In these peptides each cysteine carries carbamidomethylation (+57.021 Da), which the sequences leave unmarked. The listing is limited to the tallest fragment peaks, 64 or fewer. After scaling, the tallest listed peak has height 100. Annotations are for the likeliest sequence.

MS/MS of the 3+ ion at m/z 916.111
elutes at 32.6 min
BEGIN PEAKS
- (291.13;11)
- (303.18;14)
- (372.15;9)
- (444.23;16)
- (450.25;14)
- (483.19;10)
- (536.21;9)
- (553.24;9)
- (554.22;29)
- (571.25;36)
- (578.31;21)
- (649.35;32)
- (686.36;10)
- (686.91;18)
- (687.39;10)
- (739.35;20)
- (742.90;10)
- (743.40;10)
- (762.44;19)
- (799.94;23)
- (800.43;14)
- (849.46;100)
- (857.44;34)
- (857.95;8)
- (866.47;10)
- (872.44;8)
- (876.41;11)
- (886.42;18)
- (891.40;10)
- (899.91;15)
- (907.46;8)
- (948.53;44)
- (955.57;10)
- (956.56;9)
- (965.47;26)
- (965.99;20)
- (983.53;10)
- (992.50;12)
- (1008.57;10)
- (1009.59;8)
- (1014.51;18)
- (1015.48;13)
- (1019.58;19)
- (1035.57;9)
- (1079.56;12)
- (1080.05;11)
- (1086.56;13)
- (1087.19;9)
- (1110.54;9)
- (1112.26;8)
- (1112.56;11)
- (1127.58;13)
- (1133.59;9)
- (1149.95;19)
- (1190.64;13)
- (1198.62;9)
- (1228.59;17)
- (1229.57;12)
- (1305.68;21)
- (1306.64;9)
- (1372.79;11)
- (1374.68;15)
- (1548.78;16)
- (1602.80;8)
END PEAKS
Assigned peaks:
303.18  y(3) +AGR
450.25  y(4) +F
578.31  y(5) +Q
649.35  y(6) +A
762.44  y(7) +L
849.46  y(8) +S
948.53  y(9) +V
1019.58  y(10) +A
1133.59  y(11) +N
1190.64  y(12) +G
1305.68  y(13) +D
1548.78  y(15) +DQ
372.15  b(4)
571.25  b(6) +QA
739.35  b(8) +PA
886.42  b(9) +F
1127.58  b(11) +QL
857.95  y(17)-H2O++
1079.56  y(21)-H2O++
1080.05  y(21)-NH3++
483.19  b(5)-NH3
553.24  b(6)-H2O
554.22  b(6)-NH3
1110.54  b(11)-NH3
444.23  int. PAFQ
Proposed peptides:
- QAGDQAPAFQLADQDGNAVSLAQFAGR	99%
Modifications: none | Elemental formula: C117H180N36O41 | Theoretical neutral mass: 2745.3107 Da | Bonds covered: 17 of 26 | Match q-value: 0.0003 | From protein: thioredoxin-dependent peroxiredoxin (MXAN_6624, Q1CXY1) | Position in protein: 5-31 | Precursor neutral mass: 2745.311 Da | Specificity: one end was not made by the enzyme | Residues whose order the peaks leave open: Q1-D4, Q5-A6, P7-A8, Q10-L11, D13-Q14, A25-R27

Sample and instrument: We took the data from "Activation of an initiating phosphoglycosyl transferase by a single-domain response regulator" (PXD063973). The sample originates from Myxococcus xanthus DK 1622. Sample details: strain: DK1622 background; material: cells. The proteins underwent trypsin digestion. The instrument was Orbitrap Exploris 480, and the fragmentation method was HCD.